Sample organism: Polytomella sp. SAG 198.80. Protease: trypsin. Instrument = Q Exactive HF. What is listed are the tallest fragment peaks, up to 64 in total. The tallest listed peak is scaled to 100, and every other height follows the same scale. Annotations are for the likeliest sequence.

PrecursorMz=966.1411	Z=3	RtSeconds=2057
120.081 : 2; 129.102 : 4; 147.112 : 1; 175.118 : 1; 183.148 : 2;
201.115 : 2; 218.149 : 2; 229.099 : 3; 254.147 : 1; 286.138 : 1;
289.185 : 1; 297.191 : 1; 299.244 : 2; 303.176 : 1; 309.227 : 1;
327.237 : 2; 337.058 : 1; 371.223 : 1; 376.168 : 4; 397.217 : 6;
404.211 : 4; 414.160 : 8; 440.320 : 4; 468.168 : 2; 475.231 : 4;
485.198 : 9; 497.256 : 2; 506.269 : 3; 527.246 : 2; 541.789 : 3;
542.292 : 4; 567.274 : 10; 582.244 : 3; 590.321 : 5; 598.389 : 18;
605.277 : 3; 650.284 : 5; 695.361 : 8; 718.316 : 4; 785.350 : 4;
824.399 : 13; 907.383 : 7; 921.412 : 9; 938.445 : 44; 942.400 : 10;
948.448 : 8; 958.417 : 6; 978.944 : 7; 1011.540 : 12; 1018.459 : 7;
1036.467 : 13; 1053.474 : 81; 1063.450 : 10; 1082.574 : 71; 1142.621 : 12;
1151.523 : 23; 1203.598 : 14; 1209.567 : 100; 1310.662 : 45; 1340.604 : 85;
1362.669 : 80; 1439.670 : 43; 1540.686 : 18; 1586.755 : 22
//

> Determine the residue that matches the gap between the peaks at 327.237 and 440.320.
The interval measures 113.083 and matches leucine or isoleucine (L/I), residue mass 113.084.

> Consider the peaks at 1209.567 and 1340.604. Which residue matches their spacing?
gap=131.037; residue=methionine (M); residue mass=131.040

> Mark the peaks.
120.081 imm F, 129.102 y1-H2O, 147.112 y1, 218.149 y2, 229.099 internal-PM, 289.185 y3, 299.244 a3, 309.227 b3-H2O, 327.237 b3, 376.168 internal-PMF, 404.211 y4, 414.160 internal-PSND, 440.320 b4, 475.231 internal-PMFV, 485.198 internal-PSNDA, 506.269 b10^2, 527.246 y9^2, 541.789 b11^2, 567.274 y5, 582.244 internal-PSNDAP, 590.321 b12^2, 598.389 b6, 605.277 y11^2, 695.361 y6, 785.350 y14-NH3^2, 824.399 y7, 921.412 y8-NH3, 938.445 y8, 1011.540 b10, 1036.467 y9-NH3, 1053.474 y9, 1082.574 b11, 1209.567 y11, 1310.662 b13, 1340.604 y12, 1439.670 y13, 1586.755 y14

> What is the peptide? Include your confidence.
* KVVISAPSNDAPMFVMGVN[Deamidated]NEKYDAAK, good, 85%
* KVVISAPSNDAPMFVMGVNN[Deamidated]EKYDAAK, speculative, 15%

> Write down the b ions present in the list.
b3, b4, b6, b10, b11, b12 and b13.

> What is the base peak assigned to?
m/z 1209.567: y11, the last 11 residues (GVNNEKYDAAK), charge 1+.